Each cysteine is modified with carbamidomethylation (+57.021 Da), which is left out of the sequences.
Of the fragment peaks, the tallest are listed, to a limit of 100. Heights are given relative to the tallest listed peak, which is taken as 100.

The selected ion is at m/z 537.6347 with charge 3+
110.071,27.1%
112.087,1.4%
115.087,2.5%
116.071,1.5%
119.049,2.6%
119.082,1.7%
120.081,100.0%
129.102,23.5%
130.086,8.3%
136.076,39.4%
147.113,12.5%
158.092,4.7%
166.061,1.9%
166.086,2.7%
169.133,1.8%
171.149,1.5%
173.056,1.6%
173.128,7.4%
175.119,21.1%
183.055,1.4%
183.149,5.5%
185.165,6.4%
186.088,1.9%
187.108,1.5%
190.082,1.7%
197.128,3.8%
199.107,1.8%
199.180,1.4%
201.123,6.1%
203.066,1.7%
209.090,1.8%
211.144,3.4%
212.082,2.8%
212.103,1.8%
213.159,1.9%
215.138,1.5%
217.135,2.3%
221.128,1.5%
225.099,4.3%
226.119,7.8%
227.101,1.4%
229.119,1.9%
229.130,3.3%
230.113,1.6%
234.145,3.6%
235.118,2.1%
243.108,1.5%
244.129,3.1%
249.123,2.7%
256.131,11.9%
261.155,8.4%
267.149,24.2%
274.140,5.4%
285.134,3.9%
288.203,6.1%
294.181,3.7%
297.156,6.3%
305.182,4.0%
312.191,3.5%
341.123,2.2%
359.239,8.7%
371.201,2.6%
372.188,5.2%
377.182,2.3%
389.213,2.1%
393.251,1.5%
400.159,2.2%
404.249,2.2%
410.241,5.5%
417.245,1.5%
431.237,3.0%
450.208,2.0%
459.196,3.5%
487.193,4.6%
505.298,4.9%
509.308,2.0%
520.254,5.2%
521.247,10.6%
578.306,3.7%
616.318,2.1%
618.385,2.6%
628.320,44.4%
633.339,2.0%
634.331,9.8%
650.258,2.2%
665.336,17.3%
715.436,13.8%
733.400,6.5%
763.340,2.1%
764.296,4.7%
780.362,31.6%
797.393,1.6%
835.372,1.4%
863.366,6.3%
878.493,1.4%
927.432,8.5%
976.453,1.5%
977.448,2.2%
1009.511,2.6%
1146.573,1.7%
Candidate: SHPQALVYPLTVASK
How sure: 99%
Monoisotopic mass: 1609.8828 Da; Bonds covered: 12 of 14
Marked peaks: immonium H at 110.071, y(1)-H2O at 129.102, y(1)-NH3 at 130.086, immonium Y at 136.076, y(1) at 147.113, b(2) at 225.099, y(2) at 234.145, internal-PLT-H2O at 294.181, internal-PQA at 297.156, y(3) at 305.182, internal-PLT at 312.191, y(4) at 404.249, internal-PQAL at 410.241, y(8)-NH3^2+ at 431.237, b(4) at 450.208, y(5) at 505.298, internal-PQALV at 509.308, b(5) at 521.247, b(6)-H2O at 616.318, y(6) at 618.385, b(6) at 634.331, y(7) at 715.436, b(7) at 733.400, y(8) at 878.493

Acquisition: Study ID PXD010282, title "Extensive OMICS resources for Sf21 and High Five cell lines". Species in the dataset: Spodoptera frugiperda and Trichoplusia ni. The sample: strain: Sf21; material: cells; extract: tryptic peptides, high pH reversed-phase prefractionated; method: MaxQuant Andromeda peak list, HCD FTMS. Protease for the digest: trypsin. Processing: isotope clusters collapsed and converted to charge 1; other peaks left as measured.